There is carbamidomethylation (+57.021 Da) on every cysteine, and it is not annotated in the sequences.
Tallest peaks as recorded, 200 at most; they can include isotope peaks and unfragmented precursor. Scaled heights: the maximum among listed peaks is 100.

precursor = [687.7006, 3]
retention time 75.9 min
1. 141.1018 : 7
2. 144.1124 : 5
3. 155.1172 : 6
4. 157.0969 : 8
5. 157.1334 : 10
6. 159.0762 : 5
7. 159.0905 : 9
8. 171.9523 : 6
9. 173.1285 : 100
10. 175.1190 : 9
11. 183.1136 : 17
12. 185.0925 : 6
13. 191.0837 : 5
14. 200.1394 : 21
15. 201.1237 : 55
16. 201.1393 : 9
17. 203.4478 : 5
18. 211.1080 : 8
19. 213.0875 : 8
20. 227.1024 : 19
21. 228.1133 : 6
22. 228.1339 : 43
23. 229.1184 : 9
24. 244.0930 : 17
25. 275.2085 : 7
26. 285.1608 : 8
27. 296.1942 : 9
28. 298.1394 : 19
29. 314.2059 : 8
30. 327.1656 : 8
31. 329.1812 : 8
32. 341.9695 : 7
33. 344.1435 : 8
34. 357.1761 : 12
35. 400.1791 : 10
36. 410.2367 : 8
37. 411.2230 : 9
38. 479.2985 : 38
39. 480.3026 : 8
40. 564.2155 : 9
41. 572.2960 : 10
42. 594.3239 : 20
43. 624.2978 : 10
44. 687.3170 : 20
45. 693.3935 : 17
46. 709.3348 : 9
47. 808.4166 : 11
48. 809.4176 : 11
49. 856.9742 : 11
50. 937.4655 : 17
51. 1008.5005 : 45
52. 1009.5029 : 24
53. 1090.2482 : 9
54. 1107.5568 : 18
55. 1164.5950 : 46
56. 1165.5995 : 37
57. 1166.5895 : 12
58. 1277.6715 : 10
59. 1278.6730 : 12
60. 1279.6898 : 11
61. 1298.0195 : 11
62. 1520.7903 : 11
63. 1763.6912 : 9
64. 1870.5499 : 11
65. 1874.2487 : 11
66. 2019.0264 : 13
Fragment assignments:
- y2, 275.21
- y4, 479.30
- y5, 594.32
- y6, 693.39
- y7, 808.42
- y8, 937.47
- y9, 1008.50
- y10, 1107.56
- y11, 1164.60
- y12, 1277.67
- b2, 201.12
- b3, 314.21
- b2-H2O, 183.11
- b3-H2O, 296.19
- b4-H2O, 410.24
- b4-NH3, 411.22
- a2, 173.13
- internal GV, 157.10
- internal IN-CO, 200.14
- internal IN, 228.13
- internal GDA, 244.09
- internal EDV, 344.14
- internal IGDA, 357.18
- y4 iso1, 480.30
- y7 iso1, 809.42
- y9 iso1, 1009.50
- y11 iso1, 1165.60
- y12 iso1, 1278.67
Putative IDs:
1) SLINIGDALGVAEDVDGFKK, probability 99%
Calculated monoisotopic mass: 2060.0790 Da; Precursor error: +0.5 ppm; Explained intensity: 64%; Backbone bonds with an ion: 12 of 19; Source protein: Mannosyl-oligosaccharide glucosidase (MMYC01_208999, A0A175VV56); Organism: Madurella mycetomatis; Neutral mass: 2060.080 Da; Stretches of unproven order: S1-L2, N4-A8, G17-F18

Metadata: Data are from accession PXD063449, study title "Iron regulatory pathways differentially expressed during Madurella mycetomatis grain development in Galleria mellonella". Origin (species): Madurella mycetomatis. Conditions of this sample: strain: MM55; material: mycelia; treatment: iron limitation; time: 7 days; medium: iron-deplete yeast nitrogen base with glucose and glutamine, pH 6.5; extract: SDS lysate, FASP tryptic digest. Proteins were cut into peptides with trypsin. Spectra from Q Exactive, fragmentation method HCD.